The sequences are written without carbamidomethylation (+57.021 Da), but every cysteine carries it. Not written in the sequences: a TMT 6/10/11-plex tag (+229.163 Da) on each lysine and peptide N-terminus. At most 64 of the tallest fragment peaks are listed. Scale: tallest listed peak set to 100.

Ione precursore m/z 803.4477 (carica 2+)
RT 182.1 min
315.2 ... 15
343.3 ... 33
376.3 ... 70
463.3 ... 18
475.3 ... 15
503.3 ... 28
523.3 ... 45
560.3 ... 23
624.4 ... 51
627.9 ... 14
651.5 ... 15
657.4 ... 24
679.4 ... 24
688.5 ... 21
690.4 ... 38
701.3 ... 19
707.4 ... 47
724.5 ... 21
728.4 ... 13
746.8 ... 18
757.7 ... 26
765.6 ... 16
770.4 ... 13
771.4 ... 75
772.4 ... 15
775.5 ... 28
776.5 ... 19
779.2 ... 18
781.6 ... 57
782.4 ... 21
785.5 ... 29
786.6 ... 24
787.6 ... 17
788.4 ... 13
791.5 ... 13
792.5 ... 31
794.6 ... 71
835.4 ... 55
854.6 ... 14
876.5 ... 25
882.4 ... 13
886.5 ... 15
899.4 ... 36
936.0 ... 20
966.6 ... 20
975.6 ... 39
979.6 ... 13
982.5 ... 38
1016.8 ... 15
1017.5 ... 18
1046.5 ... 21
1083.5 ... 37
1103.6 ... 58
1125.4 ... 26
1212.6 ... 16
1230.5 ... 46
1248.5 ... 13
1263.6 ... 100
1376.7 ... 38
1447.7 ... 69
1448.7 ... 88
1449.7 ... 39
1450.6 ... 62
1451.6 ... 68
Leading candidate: LCGFQFTFK 99%
Formula: C71[13C]8H118N14[15N]2O17S
Share of listed intensity explained: 45%
Cleavages seen: 8 of 8
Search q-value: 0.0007
Peptide ends: one end was not made by the enzyme
What each peak is: 315.2 = a1, 343.3 = b1, 376.3 = y1, 475.3 = a2, 503.3 = b2, 523.3 = y2, 560.3 = b3, 624.4 = y3, 679.4 = a4, 707.4 = b4, 771.4 = y4, 772.4 = y4 iso1, 794.6 = p-18^2, 835.4 = b5, 899.4 = y5, 982.5 = b6, 1046.5 = y6, 1083.5 = b7, 1103.6 = y7, 1212.6 = b8-18, 1230.5 = b8, 1263.6 = y8

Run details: Sample from Homo sapiens. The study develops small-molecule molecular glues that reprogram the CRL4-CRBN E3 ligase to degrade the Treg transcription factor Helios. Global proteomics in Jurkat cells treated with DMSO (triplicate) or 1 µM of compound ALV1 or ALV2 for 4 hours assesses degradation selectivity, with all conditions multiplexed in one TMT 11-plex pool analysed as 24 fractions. Experimental condition: run type: fraction series; strain: Jurkat; material: cells; health: T-cell acute lymphoblastic leukemia cell line; time: 4 hours; tmt channels: vehicle (DMSO) x3, ALV1 1 µM, ALV2 1 µM; fraction: 6. Proteolysis was carried out with trypsin. The instrument was Orbitrap Fusion Lumos, and the fragmentation method was CID. Fragment masses are of low resolution, good to about 0.5 m/z.